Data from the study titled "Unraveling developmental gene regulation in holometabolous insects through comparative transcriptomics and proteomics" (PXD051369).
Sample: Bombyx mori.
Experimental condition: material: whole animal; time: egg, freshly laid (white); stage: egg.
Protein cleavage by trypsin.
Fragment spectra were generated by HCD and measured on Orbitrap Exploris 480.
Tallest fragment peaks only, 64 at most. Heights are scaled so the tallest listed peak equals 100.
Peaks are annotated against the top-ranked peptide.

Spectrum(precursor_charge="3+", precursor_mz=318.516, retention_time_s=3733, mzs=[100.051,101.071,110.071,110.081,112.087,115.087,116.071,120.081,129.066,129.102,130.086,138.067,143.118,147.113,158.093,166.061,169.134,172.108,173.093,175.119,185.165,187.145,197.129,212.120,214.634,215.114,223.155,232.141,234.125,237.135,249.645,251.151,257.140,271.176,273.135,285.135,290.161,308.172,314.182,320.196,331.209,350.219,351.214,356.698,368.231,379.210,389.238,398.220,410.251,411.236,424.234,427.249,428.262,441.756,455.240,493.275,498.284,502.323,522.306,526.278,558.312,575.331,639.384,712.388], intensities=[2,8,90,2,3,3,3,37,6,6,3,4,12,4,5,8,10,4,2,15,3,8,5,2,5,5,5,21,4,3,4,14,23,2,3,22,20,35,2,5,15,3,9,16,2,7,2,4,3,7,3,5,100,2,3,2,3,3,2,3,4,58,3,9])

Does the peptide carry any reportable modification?
No reportable modification.

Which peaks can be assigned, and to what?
[(428.262, "y4+"), (110.071, "imm H"), (575.331, "y5+"), (120.081, "imm F"), (308.172, "internal-GLH"), (257.140, "internal-HF-CO"), (285.135, "internal-HF"), (232.141, "y2+"), (356.698, "y6++"), (175.119, "y1+"), (331.209, "y3+"), (251.151, "internal-LH"), (169.134, "internal-PV-CO"), (712.388, "y6+"), (351.214, "a4+"), (101.071, "a2+"), (411.236, "y4-NH3+"), (379.210, "b4+"), (129.066, "b2+"), (215.114, "y2-NH3+"), (223.155, "internal-LH-CO"), (214.634, "y4++"), (197.129, "internal-PV"), (158.093, "y1-NH3+"), (398.220, "internal-LHF"), (112.087, "imm R-NH3"), (410.251, "y4-H2O+"), (455.240, "internal-GLHF"), (526.278, "b5+"), (498.284, "a5+"), (314.182, "y3-NH3+"), (441.756, "y8++")]

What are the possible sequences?
AGLHFPVGR [near certain]

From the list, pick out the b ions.
b2, b4 and b5.

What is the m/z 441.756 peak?
The peak at m/z 441.756 comes from y8++, that is, the last 8 residues (GLHFPVGR), charge 2+.

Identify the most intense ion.
The signal at m/z 428.262 corresponds to y4+, namely the last 4 residues (PVGR), charge 1+.

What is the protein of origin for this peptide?
Histone H2A (101738772, A0A8R2C9W1), residues 17 to 25.